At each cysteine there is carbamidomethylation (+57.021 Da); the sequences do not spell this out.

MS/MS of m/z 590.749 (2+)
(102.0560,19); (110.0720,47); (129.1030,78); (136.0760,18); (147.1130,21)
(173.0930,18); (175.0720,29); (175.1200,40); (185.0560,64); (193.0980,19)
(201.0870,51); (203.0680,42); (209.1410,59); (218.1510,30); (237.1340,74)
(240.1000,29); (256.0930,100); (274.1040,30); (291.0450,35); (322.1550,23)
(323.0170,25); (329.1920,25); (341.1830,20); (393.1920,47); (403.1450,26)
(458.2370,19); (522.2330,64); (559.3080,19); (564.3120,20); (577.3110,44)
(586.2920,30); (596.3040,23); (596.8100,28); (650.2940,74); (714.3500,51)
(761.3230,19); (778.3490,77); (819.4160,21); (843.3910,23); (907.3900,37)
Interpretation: DSAEQQEAM(ox)R (almost certain)
Modifications: oxidation on M9 | Theoretical neutral mass: 1179.4826 Da | Intensity explained: 60% | Cleavages seen: 8 of 9 | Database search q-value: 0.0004 | Source protein: 30S ribosomal protein S1 (rpsA, A0AAW9CY54) | Protein positions: 532-541 | Order not shown by the fragments: D1-S2
Matched peaks: 256.0930 -> b3-H2O; 778.3490 -> y6; 650.2940 -> y5; 185.0560 -> b2-H2O; 522.2330 -> y4; 201.0870 -> int. AE; 714.3500 -> y6-CH4SO; 393.1920 -> y3; 203.0680 -> b2; 175.1200 -> y1; 907.3900 -> y7; 274.1040 -> b3; 586.2920 -> y5-CH4SO; 175.0720 -> a2; 403.1450 -> b4; 329.1920 -> y3-CH4SO; 843.3910 -> y7-CH4SO; 322.1550 -> y2; 761.3230 -> y6-NH3; 458.2370 -> y4-CH4SO; 102.0560 -> imm. E; 173.0930 -> int. AE-CO

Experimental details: The study's record names Homo sapiens and Burkholderia thailandensis. Sample details: extract: total lysate (input); fraction: gel band 10. The proteins underwent trypsin digestion. The instrument was Q Exactive.